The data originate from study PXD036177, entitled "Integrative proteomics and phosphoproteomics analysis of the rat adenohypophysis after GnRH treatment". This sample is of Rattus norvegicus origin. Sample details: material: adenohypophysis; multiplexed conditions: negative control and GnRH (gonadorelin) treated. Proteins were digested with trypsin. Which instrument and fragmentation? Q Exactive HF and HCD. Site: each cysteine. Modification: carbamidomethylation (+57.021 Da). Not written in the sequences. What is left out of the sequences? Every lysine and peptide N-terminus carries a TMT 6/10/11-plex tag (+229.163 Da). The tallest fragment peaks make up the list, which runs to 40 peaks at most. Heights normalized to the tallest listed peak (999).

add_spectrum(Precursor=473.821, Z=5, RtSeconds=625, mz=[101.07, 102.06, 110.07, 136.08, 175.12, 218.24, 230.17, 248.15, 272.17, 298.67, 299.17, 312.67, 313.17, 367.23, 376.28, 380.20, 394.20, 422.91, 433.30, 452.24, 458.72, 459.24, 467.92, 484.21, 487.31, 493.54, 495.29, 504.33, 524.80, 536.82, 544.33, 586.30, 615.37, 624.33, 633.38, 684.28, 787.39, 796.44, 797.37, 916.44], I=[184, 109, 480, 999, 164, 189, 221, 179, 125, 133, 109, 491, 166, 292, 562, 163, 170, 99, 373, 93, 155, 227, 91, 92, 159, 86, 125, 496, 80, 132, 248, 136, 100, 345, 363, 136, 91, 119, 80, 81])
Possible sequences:
* NDSGDHSDHM[Oxidation]HYYQGK (0.90)
Elemental formula: C94[13C]8H147N27[15N]2O34S | Calculated mass: 2364.0595 Da | From protein: RNA binding motif protein 6 (Rbm6, A0A8I6A326) | Residues: 742-757 | Species: Rattus norvegicus | Observed mass: 2364.069 Da
Ion assignments: 136.08 (imm(Y)), 376.28 (y1), 110.07 (imm(H)), 433.30 (y2), 544.33 (y3-NH3), 459.24 (b2), 230.17 (whole tag), 101.07 (imm(Q)), 586.30 (y7(2+)), 493.54 (b11(3+))
Probably mixed in: HQEYEQK/3 at m/z 473.93, with 495.29 (b2), 504.33 (y2), 624.33 (b3), 633.38 (y3), 787.39 (b4), 796.44 (y4), 916.44 (b5)